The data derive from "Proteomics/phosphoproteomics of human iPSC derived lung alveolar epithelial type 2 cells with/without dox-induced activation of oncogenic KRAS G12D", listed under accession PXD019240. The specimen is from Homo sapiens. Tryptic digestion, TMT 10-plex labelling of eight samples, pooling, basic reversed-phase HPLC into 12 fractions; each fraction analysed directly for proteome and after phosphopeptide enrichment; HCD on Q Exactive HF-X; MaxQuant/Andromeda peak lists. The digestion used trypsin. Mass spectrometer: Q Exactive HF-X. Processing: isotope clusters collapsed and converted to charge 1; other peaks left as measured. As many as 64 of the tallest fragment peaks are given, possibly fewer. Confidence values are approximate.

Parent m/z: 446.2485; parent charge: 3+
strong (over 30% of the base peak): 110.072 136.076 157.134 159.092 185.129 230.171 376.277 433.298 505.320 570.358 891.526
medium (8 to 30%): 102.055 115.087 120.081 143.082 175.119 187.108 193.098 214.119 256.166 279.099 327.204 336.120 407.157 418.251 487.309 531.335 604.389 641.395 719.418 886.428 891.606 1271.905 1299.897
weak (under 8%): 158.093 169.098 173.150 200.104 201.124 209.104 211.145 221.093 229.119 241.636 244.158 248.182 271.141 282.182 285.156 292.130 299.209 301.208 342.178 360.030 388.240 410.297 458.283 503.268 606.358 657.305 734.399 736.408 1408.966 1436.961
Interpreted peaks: y1 +K[+229.1629] at 376.28, y2 +E at 505.32, y3 +V at 604.39, y4 +D at 719.42, b2 +AL at 185.13, b3 +A at 256.17, b4 +A at 327.20, y2-H2O at 487.31, y2-H2O(2+) at 244.16, a2 at 157.13, a4 at 299.21, internal-AAG at 200.10, internal-AAA at 214.12, internal-AAAG at 271.14, internal-AGY at 292.13, internal-GYD at 336.12, internal-AGYD at 407.16, E immonium at 102.06, Y immonium at 136.08, cleaved tag at 230.17
Putative peptide: ALAAAGYDVEK[+229.1629] 99%
Chemical formula: C57[13C]4H98N13[15N]O19
Precursor mass error: -0.0 ppm
Observed mass: 1335.724 Da